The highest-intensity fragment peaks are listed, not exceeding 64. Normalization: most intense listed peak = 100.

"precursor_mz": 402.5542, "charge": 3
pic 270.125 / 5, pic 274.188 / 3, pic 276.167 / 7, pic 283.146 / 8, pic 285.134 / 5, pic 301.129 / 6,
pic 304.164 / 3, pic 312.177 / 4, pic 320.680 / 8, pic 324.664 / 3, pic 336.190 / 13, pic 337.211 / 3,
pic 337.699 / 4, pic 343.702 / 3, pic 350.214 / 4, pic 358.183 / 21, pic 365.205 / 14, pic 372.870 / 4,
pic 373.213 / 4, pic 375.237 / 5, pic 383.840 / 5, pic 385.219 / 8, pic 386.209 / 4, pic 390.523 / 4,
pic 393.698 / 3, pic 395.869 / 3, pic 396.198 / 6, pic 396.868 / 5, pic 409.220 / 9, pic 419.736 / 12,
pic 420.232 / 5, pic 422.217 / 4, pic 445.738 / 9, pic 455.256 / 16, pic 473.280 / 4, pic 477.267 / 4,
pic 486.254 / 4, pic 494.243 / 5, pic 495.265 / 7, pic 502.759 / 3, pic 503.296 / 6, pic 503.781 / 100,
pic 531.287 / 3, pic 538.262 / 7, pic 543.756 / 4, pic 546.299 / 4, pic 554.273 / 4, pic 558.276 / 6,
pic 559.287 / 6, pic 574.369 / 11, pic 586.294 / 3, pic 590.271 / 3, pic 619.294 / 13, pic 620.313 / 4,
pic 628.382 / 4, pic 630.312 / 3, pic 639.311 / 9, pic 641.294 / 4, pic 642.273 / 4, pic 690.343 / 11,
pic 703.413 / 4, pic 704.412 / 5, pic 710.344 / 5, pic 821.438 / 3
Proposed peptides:
#1 AQPAGPRPNAAR	0.90
Modifications: none; Formula: C50H84N20O15; Error: -1.4 ppm; Intensity explained: 34%; Backbone bonds with an ion: 3 of 11; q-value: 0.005; Organism: Myxococcus xanthus; Order taken from the database: A1-Q2, G5-R12
Annotated peaks: 503.781 y10++ | 455.256 y9++ | 336.190 y10+++ | 419.736 y8++ | 495.265 y10-NH3++ | 559.287 y11-NH3++ | 821.438 y8-NH3
Further peaks fit a co-eluting peptide: RAHEATEYAR, charge 3, m/z 401.87; its peaks: 365.205 b3 | 409.220 y3 | 494.243 b4 | 538.262 y4 | 639.311 y5 | 710.344 y6

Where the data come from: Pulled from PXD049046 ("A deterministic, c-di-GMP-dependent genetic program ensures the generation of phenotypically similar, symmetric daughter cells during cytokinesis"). Sample from Myxococcus xanthus. The study asks how the diguanylate cyclase DmxA is recruited to the cell division site in Myxococcus xanthus and how its cytokinesis-timed c-di-GMP burst yields phenotypically similar daughter cells. Proximity labelling with miniTurbo-tagged baits (DmxA, FtsK) versus an sfGFP-miniTurbo control was used in cephalexin-treated cells to find divisome partners. Sample conditions: material: cells; treatment: biotin 100 µM and cephalexin 35 µg/ml; time: 4 h; medium: 1% CTT liquid medium; extract: streptavidin enrichment of biotinylated proteins, on-bead tryptic digest. Protein digestion was performed with trypsin. The measurements used Orbitrap Exploris 480 as the mass spectrometer and HCD for fragmentation.